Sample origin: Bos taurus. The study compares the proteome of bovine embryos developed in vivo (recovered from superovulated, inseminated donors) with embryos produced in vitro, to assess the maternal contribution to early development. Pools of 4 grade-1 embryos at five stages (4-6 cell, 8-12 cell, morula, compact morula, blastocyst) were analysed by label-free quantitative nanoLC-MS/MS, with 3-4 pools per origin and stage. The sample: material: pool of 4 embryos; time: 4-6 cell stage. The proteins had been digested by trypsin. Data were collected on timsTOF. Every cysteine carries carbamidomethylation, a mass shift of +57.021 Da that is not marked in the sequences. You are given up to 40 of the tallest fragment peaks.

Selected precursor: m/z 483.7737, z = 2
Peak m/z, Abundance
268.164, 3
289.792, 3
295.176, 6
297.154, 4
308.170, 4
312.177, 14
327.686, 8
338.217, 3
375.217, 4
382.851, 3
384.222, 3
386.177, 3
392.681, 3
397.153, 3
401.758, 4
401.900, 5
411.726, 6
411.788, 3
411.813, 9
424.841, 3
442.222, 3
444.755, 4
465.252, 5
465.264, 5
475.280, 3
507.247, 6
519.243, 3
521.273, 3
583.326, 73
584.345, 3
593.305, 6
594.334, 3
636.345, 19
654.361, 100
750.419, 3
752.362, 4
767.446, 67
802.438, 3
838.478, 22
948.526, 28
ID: QALATGLHR, probability 99%
Modifications: none | Elemental formula: C41H71N15O12 | Calculated mass: 965.5407 Da | Error: -8.1 ppm | Matched intensity: 72% | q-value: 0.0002 | Source protein: Histone H1.8 (H1-8, Q3HNG7) | Position in protein: 100-108
Peak identities:
312.18: y2
583.33: y5
654.36: y6
327.69: y6++
767.45: y7
838.48: y8
384.22: b4
465.25: y4-NH3
636.35: y6-H2O
750.42: y7-NH3
375.22: y7-H2O++
295.18: b3-H2O
308.17: GLH internal